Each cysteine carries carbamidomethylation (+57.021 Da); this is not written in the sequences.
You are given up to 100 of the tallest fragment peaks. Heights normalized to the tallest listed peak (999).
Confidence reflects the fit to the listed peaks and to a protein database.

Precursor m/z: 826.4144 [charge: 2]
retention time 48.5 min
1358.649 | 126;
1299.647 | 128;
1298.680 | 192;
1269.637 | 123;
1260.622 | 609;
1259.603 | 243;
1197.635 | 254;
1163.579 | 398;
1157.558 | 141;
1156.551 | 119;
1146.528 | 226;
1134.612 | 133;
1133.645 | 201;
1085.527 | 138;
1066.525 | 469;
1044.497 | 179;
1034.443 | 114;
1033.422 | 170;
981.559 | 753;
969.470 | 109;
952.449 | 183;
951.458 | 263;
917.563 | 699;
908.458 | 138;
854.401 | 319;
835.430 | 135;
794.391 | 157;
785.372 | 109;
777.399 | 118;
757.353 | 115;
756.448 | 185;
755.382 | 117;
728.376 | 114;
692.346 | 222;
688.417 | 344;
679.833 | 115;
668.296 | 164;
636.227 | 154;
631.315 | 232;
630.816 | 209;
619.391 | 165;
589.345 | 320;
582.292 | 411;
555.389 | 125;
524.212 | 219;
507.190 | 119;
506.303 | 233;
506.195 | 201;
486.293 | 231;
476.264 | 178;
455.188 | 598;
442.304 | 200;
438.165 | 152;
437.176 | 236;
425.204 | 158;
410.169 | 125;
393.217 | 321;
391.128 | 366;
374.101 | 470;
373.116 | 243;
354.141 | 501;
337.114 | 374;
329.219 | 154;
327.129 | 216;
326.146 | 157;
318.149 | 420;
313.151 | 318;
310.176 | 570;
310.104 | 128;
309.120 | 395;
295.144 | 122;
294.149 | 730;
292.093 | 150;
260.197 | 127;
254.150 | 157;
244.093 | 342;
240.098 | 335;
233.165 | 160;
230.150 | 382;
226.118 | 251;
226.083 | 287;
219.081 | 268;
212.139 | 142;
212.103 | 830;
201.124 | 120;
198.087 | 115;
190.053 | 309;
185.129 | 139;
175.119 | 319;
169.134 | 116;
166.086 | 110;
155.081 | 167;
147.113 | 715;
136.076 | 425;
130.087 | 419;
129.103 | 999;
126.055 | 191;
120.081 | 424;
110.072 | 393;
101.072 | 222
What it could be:
1) [+27.9949]-NPNTSEPQHLLVM[+15.9949]K (confidence 0.85)
Modifications: formylation on the N-terminus and oxidation on M13 | Chemical formula: C70H114N20O24S | Monoisotopic mass: 1650.8036 Da | Precursor mass error: +6.5 ppm | Share of listed intensity explained: 48% | Cleavages seen: 11 of 13 | Source protein: Sodium/potassium-transporting ATPase subunit alpha-1 (ATP1A1, P05023) | Observed mass: 1650.814 Da | Order not shown by the fragments: S5-E6, P7-Q8
Annotated peaks:
| m/z | ion |
|---|---|
| 147.113 | y1 |
| 294.149 | y2 |
| 393.217 | y3 |
| 506.303 | y4 |
| 619.391 | y5 |
| 756.448 | y6 |
| 981.559 | y8 |
| 1197.635 | y10 |
| 1298.680 | y11 |
| 755.382 | y13(2+) |
| 240.098 | b2 |
| 354.141 | b3 |
| 455.188 | b4 |
| 1033.422 | b9 |
| 1146.528 | b10 |
| 1259.603 | b11 |
| 1358.649 | b12 |
| 679.833 | b12(2+) |
| 129.103 | y1-H2O |
| 130.087 | y1-NH3 |
| 230.150 | y2-CH4SO |
| 329.219 | y3-CH4SO |
| 442.304 | y4-CH4SO |
| 555.389 | y5-CH4SO |
| 917.563 | y8-CH4SO |
| 337.114 | b3-NH3 |
| 437.176 | b4-H2O |
| 438.165 | b4-NH3 |
| 524.212 | b5-H2O |
| 212.103 | a2 |
| 326.146 | a3 |
| 313.151 | int PNT |
| 476.264 | int PQHL |
| 589.345 | int PQHLL |
| 688.417 | int PQHLLV |
| 101.072 | imm. Q |
| 110.072 | imm. H |

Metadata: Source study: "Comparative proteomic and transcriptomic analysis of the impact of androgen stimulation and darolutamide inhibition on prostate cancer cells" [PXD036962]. The sample was obtained from Homo sapiens. Recorded for this sample: strain: VCaP; material: prostate cancer cell line. Digestion: trypsin. The measurements used Q Exactive Plus as the mass spectrometer and HCD for fragmentation.